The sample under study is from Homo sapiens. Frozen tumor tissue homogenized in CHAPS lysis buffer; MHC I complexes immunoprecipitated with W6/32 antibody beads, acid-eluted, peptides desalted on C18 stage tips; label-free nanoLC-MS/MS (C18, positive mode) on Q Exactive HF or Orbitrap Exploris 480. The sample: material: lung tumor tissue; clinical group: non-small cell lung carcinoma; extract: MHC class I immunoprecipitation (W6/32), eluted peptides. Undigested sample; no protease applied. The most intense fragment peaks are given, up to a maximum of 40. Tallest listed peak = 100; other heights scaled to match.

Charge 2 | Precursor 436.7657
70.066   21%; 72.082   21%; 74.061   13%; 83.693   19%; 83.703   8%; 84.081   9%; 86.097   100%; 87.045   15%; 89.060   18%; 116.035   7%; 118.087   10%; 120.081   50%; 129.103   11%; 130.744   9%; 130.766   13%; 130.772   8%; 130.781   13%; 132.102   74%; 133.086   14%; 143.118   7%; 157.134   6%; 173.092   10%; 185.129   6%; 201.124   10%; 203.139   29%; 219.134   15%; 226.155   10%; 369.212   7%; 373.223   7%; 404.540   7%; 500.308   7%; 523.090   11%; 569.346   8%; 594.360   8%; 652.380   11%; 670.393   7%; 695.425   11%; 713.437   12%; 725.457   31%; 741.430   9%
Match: FPKPVTAL
ID confidence: confident, 98%
Mods: none | Chemical formula: C43H69N9O10 | Theoretical neutral mass: 871.5167 Da | Precursor error: +0.1 ppm | Matched intensity: 70% | From protein: Sodium/potassium-transporting ATPase subunit beta-3 (ATP1B3, P54709) | Protein positions: 84-91 | Species: Homo sapiens | Precursor neutral mass: 871.517 Da
Peak annotations:
| m/z | ion |
|---|---|
| 132.102 | y1 |
| 203.139 | y2 |
| 500.308 | y5 |
| 725.457 | y7 |
| 373.223 | b3 |
| 569.346 | b5 |
| 670.393 | b6 |
| 741.430 | b7 |
| 185.129 | y2-H2O |
| 652.380 | b6-H2O |
| 713.437 | a7 |
| 173.092 | internal TA |
| 201.124 | internal VT |
| 226.155 | internal PK |
| 369.212 | internal PVTA |
| 594.360 | internal PKPVTA |
| 70.066 | Imm-P |
| 72.082 | Imm-V |
| 74.061 | Imm-T |
| 84.081 | Imm-K-NH3 |
| 86.097 | Imm-L/I |
| 120.081 | Imm-F |